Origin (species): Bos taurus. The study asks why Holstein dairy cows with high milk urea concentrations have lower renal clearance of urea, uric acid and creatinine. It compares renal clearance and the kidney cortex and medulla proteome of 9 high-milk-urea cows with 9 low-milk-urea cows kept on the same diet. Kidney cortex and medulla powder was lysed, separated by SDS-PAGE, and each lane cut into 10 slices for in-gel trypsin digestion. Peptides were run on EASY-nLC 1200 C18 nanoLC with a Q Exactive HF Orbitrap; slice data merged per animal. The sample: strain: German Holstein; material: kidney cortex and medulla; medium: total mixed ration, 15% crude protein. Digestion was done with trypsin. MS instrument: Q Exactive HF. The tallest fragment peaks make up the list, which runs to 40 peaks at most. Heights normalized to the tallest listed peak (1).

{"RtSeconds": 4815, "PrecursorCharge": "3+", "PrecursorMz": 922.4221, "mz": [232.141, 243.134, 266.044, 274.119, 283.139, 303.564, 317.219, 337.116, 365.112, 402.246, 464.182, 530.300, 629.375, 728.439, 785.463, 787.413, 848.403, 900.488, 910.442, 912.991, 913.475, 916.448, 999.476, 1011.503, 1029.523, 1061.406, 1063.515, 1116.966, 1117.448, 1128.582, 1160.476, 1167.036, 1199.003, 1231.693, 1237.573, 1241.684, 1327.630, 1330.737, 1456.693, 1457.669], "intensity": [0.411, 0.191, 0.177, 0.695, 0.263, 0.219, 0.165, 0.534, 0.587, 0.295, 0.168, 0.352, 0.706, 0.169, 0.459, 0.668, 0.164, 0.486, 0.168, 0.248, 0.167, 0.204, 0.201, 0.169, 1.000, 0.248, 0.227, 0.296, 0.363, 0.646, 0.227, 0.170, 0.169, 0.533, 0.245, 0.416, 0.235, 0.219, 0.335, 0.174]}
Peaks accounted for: y2 = 232.141, b3 = 266.044, a4 = 337.116, b4 = 365.112, y4 = 402.246, b5 = 464.182, y5 = 530.300, y6 = 629.375, y7 = 728.439, y8 = 785.463, y9 = 900.488, y10 = 1029.523, y12 = 1241.684
Match: GGC[+47.9847]VVNDDSSQEADVLVEDGVVQAVGR
Confidence: 0.85
Precursor mass error: -0.5 ppm | Intensity explained: 43% | Cleavages seen: 12 of 26 | Protein: Dihydropyrimidinase (DPYS, E1BFN6) | Protein positions: 48-74 | Protein's organism: Bos taurus | Measured neutral mass: 2764.244 Da | Residues the ladder does not order: G1-C3, N6-V15, L16-V17, A24-V25, G26-R27